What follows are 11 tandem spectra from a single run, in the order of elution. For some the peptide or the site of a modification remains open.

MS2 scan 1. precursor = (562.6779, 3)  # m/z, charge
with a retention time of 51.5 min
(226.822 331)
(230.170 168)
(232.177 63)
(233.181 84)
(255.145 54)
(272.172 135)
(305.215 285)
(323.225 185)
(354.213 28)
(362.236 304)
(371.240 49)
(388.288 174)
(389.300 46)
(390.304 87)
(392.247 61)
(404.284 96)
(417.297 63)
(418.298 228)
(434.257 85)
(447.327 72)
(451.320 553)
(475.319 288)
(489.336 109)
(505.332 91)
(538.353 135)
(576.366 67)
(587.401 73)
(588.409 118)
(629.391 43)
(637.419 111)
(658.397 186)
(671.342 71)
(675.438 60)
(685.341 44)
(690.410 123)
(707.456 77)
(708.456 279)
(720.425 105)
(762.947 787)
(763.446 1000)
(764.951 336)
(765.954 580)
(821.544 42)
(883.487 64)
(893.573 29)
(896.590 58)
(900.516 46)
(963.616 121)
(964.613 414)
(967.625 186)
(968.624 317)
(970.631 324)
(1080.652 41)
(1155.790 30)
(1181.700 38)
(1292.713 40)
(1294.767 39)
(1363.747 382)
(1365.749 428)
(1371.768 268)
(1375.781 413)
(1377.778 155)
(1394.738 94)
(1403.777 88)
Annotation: {"y2 +PR": 272.172, "y3 +V": 371.240, "y6 +NYK(+304.21)": 1080.652, "y7 +T": 1181.700, "y8 +L": 1294.767, "b1 +(+304.21)-S": 392.247, "b2 +L": 505.332, "b4 +TN": 720.425, "b5 +Y": 883.487, "b6++ +K(+304.21)": 658.397, "y2-NH3": 255.145, "y3-NH3": 354.213, "whole tag": 305.215}
Candidate sequences:
1. (+304.21)-SLTNYK(+304.21)VPR: 90%
Precursor error: -0.2 ppm

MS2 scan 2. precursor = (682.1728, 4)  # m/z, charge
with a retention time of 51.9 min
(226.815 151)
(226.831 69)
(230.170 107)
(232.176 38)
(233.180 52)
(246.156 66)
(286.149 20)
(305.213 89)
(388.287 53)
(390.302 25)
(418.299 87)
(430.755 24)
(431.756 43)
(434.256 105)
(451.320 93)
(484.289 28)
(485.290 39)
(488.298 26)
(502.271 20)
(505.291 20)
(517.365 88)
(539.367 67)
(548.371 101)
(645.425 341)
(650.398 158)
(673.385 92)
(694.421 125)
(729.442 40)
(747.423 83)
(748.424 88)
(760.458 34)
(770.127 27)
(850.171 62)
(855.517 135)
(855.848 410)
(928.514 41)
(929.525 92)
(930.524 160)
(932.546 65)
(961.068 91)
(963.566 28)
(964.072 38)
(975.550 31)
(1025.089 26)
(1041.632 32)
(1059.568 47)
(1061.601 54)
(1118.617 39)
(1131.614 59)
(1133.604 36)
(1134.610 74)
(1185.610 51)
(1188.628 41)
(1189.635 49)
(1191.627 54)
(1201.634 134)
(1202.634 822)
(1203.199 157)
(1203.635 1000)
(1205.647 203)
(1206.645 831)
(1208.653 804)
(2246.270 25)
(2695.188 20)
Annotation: {"y1 +K(+304.21)": 451.320, "y2 +P": 548.371, "y3 +P": 645.425, "y4++ +K(+304.21)": 539.367, "y12+++": 770.127, "b1 +(+304.21)-L": 418.299, "b2 +V": 517.365, "b8++": 760.458, "b10+++ +EK(+304.21)": 694.421, "a1": 390.302, "whole tag": 305.213}
Candidate sequences:
1. (+304.21)-LVVNNEK(+304.21)NEK(+304.21)PPK(+304.21): 90%
Precursor error: -0.9 ppm

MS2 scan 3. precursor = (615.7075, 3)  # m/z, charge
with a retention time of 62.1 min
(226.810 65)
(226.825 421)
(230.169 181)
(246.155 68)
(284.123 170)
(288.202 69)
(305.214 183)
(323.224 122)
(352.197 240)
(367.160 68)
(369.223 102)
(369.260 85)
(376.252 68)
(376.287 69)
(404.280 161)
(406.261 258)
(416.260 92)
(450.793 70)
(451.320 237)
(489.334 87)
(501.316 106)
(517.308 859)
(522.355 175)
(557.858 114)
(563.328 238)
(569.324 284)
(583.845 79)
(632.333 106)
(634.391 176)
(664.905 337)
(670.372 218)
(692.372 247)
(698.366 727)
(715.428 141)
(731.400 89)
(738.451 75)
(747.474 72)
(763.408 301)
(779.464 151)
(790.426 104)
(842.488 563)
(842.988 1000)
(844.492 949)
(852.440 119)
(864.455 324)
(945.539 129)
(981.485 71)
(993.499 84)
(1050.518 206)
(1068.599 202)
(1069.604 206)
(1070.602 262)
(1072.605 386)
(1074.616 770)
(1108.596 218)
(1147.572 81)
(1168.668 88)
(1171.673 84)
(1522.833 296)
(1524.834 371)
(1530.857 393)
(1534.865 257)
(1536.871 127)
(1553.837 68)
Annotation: {"y2 +LR": 288.202, "y4 +AG": 416.260, "y5 +T": 517.308, "y6 +D": 632.333, "y7 +V": 731.400, "y8 +L": 844.492, "y9 +T": 945.539, "y10 +Y": 1108.596, "b1++ +(+304.21)-K(+304.21)": 369.260, "b2++ +Y": 450.793, "b3++ +T": 501.316, "b4++ +L": 557.858, "b6++ +VD": 664.905, "b7++ +T": 715.428, "b9++ +AG": 779.464, "whole tag": 305.214}
Candidate sequences:
1. (+304.21)-K(+304.21)YTLVDTAGLR: 99%
Precursor error: -0.5 ppm
Probably co-isolated: (+304.21)-TYEPGETAEFQLR (3+, m/z 615.65): y4 563.328, b2 569.324, y5 692.372, b3 698.366, y6 763.408, b5 852.440, y7 864.455, b6 981.485, y8 993.499, y9 1050.518, y10 1147.572

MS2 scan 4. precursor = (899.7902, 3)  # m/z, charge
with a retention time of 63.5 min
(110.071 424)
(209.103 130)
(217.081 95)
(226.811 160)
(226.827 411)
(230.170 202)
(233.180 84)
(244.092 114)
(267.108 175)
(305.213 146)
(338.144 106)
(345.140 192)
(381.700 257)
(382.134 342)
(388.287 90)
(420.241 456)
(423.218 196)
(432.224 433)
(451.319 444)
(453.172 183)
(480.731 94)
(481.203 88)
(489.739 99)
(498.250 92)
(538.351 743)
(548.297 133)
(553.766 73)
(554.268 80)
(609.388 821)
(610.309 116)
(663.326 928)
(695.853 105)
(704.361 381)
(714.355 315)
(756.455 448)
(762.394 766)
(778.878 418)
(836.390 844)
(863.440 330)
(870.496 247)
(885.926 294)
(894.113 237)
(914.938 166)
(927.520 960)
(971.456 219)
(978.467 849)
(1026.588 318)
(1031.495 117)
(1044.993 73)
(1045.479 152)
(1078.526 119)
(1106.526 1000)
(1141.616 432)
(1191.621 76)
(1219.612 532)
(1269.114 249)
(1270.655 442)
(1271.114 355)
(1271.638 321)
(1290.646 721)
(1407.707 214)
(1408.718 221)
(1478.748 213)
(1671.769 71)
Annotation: {"y1 +K(+304.21)": 451.319, "y2 +S": 538.351, "y3 +A": 609.388, "y4 +F": 756.455, "y5 +N": 870.496, "y6 +G": 927.520, "y7 +V": 1026.588, "y8 +D": 1141.616, "y9 +E": 1270.655, "y10 +H": 1407.707, "y10++": 704.361, "y11 +A": 1478.748, "b1 +(+304.21)-D": 420.241, "b2 +Q": 548.297, "b3 +D": 663.326, "b4 +V": 762.394, "b5 +T": 863.440, "b6 +D": 978.467, "b7 +Q": 1106.526, "b8 +I": 1219.612, "b9 +A": 1290.646, "b10++ +H": 714.355, "b11++ +E": 778.878, "b12 +D": 1671.769, "b12++": 836.390, "b13++ +V": 885.926, "b15++ +GN": 971.456, "b16++ +F": 1044.993, "y10-NH3++": 695.853, "a7": 1078.526, "a8": 1191.621, "precursor-NH3+++": 894.113, "int. AH": 209.103, "int. TD": 217.081, "int. QD": 244.092, "int. HE": 267.108, "int. AHE": 338.144, "int. TDQ": 345.140, "int. HED": 382.134, "int. AHED": 453.172, "int. HEDV": 481.203, "imm(H)": 110.071, "whole tag": 305.213, "y10 13C": 1408.718}
Candidate sequences:
1. (+304.21)-DQDVTDQIAHEDVGNFASK(+304.21): 99%
Precursor error: -1.9 ppm

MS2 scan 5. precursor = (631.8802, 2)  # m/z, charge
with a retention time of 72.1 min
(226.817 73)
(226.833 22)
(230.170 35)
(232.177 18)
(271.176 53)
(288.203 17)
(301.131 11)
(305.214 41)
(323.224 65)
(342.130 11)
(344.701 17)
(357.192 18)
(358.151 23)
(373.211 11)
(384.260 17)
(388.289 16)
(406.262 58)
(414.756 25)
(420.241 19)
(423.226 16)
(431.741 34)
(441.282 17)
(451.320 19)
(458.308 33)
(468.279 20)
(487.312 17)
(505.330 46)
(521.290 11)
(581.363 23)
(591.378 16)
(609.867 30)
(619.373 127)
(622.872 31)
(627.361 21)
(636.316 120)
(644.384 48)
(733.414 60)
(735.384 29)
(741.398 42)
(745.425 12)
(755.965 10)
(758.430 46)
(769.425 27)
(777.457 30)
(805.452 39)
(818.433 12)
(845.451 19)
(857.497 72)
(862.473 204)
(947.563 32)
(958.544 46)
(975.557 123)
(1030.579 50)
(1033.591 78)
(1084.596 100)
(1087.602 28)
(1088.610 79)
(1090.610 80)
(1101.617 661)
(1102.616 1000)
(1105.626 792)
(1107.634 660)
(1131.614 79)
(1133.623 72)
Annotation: {"y2 +IR": 288.203, "y4 +GL": 458.308, "y5 +W": 644.384, "y6 +N": 758.430, "y7 +V": 857.497, "b1 +(+304.21)-T": 406.262, "b2 +V": 505.330, "b3 +N": 619.373, "b4 +W": 805.452, "b5 +G": 862.473, "b6 +L": 975.557, "y2-NH3": 271.176, "y3-NH3": 384.260, "y4-NH3": 441.282, "y5-NH3": 627.361, "y6-NH3": 741.398, "b5-NH3": 845.451, "a3": 591.378, "a4": 777.457, "a6": 947.563, "precursor-H2O++": 622.872, "whole tag": 305.214}
Candidate sequences:
1. (+304.21)-TVNWGLIR: 50%
2. (+304.21)-TVNWGLLR: 25%
3. (+304.21)-TVNWGILR: 25%
I/L variants: identical fragment masses.

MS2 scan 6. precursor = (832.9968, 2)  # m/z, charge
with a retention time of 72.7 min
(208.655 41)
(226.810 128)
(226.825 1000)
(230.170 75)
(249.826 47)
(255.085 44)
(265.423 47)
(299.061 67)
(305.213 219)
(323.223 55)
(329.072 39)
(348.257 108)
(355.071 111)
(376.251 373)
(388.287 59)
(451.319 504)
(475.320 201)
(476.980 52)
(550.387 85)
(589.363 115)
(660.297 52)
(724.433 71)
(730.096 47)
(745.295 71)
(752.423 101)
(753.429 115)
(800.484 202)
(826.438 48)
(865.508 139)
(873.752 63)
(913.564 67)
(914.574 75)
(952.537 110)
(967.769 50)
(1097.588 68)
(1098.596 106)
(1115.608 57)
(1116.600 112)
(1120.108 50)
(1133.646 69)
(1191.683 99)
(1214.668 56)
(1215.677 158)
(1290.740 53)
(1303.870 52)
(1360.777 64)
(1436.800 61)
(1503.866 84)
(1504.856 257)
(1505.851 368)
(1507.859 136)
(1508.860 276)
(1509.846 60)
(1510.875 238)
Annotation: {"y1 +K(+304.21)": 451.319, "y2 +V": 550.387, "y4 +SY": 800.484, "y5 +L": 913.564, "y7 +GY": 1133.646, "b1 +(+304.21)-A": 376.251, "b2 +V": 475.320, "b4 +GG": 589.363, "b5 +Y": 752.423, "b6 +L": 865.508, "b7 +S": 952.537, "b8 +Y": 1115.608, "b9 +V": 1214.668, "b8-H2O": 1097.588, "a1": 348.257, "a5": 724.433, "whole tag": 305.213, "y5 13C": 914.574}
Candidate sequences:
1. (+304.21)-AVGGYLSYVK(+304.21): 99%
Precursor error: -0.2 ppm

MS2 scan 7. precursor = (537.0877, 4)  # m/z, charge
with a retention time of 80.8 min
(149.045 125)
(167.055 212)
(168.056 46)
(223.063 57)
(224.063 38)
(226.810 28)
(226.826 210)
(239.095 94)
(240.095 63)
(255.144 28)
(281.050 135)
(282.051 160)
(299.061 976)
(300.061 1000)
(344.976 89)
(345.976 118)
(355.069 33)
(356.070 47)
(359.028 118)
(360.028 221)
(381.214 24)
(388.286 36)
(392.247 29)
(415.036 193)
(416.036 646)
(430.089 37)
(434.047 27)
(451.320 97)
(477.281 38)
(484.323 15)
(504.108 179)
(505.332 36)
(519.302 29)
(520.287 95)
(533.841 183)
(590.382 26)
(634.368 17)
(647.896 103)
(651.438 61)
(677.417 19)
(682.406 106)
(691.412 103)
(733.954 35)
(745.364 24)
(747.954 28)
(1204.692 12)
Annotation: {"y1 +K(+304.21)": 451.320, "y3 +LS": 651.438, "b1 +(+304.21)-S": 392.247, "b2 +I": 505.332, "b3 +E": 634.368, "b4++ +K(+304.21)": 533.841, "b5++ +L": 590.382, "b6++ +D": 647.896, "b7++ +S": 691.412, "b8++ +I": 747.954, "b7-H2O++": 682.406}
Candidate sequences:
1. (+304.21)-SIEK(+304.21)LDSILSK(+304.21): 90%
Precursor error: -1.0 ppm

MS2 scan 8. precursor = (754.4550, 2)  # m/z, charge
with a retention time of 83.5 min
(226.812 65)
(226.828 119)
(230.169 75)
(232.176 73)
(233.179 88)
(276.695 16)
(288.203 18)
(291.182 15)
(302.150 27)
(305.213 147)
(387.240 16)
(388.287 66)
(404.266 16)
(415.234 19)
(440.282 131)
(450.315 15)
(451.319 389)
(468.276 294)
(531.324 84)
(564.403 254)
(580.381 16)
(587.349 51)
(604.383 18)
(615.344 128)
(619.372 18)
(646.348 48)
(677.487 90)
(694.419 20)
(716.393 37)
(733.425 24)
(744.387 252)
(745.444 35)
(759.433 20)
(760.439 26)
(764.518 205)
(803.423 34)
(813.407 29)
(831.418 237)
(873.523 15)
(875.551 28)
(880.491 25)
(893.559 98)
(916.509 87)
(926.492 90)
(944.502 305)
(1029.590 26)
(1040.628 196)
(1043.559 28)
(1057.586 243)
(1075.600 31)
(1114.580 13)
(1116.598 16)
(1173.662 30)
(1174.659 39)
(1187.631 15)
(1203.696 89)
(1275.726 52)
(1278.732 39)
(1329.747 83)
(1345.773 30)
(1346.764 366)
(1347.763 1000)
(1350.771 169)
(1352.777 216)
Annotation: {"y1 +K(+304.21)": 451.319, "y2 +L": 564.403, "y3 +L": 677.487, "y4 +S": 764.518, "y5 +E": 893.559, "y6 +F": 1040.628, "b1 +(+304.21)-Y": 468.276, "b2 +F": 615.344, "b3 +E": 744.387, "b4 +S": 831.418, "b5 +L": 944.502, "b6 +L": 1057.586, "y5-H2O": 875.551, "b4-H2O": 813.407, "b5-H2O": 926.492, "a1": 440.282, "a2": 587.349, "a3": 716.393, "a4": 803.423, "a5": 916.509, "a6": 1029.590, "precursor-H2O++": 745.444, "whole tag": 305.213}
Candidate sequences:
1. (+304.21)-YFESLLK(+304.21): 99%
Precursor error: +0.8 ppm

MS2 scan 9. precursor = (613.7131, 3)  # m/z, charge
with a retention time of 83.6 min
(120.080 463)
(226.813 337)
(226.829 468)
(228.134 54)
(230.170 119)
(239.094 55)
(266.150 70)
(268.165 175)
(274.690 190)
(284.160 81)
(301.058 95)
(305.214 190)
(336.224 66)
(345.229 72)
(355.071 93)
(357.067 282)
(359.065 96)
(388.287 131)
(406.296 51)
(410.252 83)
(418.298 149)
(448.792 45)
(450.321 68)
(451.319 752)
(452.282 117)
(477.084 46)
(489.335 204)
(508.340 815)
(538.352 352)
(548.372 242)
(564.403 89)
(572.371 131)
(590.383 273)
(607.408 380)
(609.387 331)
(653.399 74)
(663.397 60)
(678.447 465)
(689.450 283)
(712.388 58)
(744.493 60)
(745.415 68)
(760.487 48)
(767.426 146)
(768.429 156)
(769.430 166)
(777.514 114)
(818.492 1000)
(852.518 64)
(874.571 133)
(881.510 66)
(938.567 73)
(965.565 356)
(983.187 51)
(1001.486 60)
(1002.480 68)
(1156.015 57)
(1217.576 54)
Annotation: {"y1 +K(+304.21)": 451.319, "y2 +G": 508.340, "y3 +V": 607.408, "y4 +A": 678.447, "y5 +V": 777.514, "y6 +P": 874.571, "b1 +(+304.21)-L": 418.298, "b2 +A": 489.335, "b3 +T": 590.383, "b4 +V": 689.450, "b5 +E": 818.492, "b6 +F": 965.565, "y5-NH3": 760.487, "b3-H2O": 572.371, "int. AVG": 228.134, "int. PVA": 268.165, "imm(F)": 120.080, "whole tag": 305.214}
Candidate sequences:
1. (+304.21)-LATVEFPVAVGK(+304.21): 99%
Precursor error: +0.7 ppm

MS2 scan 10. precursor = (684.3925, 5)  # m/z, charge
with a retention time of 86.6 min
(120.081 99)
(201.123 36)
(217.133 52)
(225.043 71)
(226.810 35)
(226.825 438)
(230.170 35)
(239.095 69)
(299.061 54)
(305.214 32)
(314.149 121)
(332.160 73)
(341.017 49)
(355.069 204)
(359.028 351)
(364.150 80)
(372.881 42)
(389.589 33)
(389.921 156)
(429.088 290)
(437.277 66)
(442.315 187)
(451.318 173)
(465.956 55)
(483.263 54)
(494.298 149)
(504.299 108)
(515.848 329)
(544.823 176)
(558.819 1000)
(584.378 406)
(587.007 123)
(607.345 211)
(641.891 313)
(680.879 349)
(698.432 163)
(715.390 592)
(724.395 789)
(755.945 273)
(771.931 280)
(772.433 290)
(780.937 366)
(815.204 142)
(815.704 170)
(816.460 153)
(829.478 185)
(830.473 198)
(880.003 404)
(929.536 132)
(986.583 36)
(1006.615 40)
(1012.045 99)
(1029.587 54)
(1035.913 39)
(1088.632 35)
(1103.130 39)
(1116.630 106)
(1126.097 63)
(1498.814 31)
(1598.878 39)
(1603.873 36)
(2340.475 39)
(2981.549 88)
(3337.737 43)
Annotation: {"y1 +K(+304.21)": 451.318, "y2++ +K(+304.21)": 442.315, "y3++ +F": 515.848, "y4++ +H": 584.378, "y4+++": 389.921, "y5++ +D": 641.891, "y6++ +I": 698.432, "y6+++": 465.956, "y7++ +D": 755.945, "y7+++": 504.299, "y8++ +F": 829.478, "y9++ +T": 880.003, "y9+++": 587.007, "y10++ +V": 929.536, "y12++ +SL": 1029.587, "y13++ +F": 1103.130, "b5++": 437.277, "b6++ +N": 494.298, "b7 +E": 1116.630, "b7++": 558.819, "b8++ +P": 607.345, "b9++ +F": 680.879, "b10++ +S": 724.395, "b11++ +L": 780.937, "b12++ +V": 830.473, "b15++ +TFD": 1012.045, "b17++ +ID": 1126.097, "b10-H2O++": 715.390, "b11-H2O++": 771.931, "a7": 1088.632, "int. SL": 201.123, "int. PFS-H2O": 314.149, "int. PFS": 332.160, "int. TFD": 364.150, "imm(F)": 120.081, "whole tag": 305.214, "b11-H2O++ 13C": 772.433}
Candidate sequences:
1. (+304.21)-RAEVLNEPFSLVTFDIDHFK(+304.21)K(+304.21): 99%
Precursor error: -0.5 ppm

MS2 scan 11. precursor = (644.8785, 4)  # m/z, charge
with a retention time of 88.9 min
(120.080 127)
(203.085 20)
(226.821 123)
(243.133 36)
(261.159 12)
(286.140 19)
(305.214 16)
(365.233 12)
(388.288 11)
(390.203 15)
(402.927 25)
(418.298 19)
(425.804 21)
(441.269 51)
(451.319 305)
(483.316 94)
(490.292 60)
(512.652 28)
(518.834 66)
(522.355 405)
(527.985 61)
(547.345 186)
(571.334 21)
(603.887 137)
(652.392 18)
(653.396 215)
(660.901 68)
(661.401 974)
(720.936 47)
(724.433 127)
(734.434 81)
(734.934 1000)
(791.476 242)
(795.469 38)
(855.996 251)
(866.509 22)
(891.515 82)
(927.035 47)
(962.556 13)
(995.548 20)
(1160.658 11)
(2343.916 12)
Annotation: {"y1 +K(+304.21)": 451.319, "y2 +A": 522.355, "y3 +M": 653.396, "y4 +A": 724.433, "y5 +A": 795.469, "y6 +A": 866.509, "y7 +E": 995.548, "b1 +(+304.21)-L": 418.298, "b2++ +K(+304.21)": 425.804, "b3++ +D": 483.316, "b4++ +A": 518.834, "b5++ +G": 547.345, "b6++ +L": 603.887, "b7++ +D": 661.401, "b8++ +F": 734.934, "b9++ +I": 791.476, "b10++ +E": 855.996, "b11++ +A": 891.515, "b12++ +A": 927.035, "b13++ +A": 962.556, "b7-H2O++": 652.392, "int. AM": 203.085, "int. IE": 243.133, "int. FI": 261.159, "int. GLD": 286.140, "int. FIE": 390.203, "imm(F)": 120.080, "whole tag": 305.214}
Candidate sequences:
1. (+304.21)-LK(+304.21)DAGLDFIEAAAMAK(+304.21): 99%
Precursor error: -0.6 ppm

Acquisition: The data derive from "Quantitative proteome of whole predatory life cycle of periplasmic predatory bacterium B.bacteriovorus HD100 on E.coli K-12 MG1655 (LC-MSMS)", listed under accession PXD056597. organism=Bdellovibrio bacteriovorus HD100. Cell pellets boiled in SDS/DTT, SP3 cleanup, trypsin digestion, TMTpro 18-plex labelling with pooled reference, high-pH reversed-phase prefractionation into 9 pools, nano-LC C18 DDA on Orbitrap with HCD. The protein sample was treated with trypsin for digestion. The spectra were recorded on Orbitrap Fusion Lumos.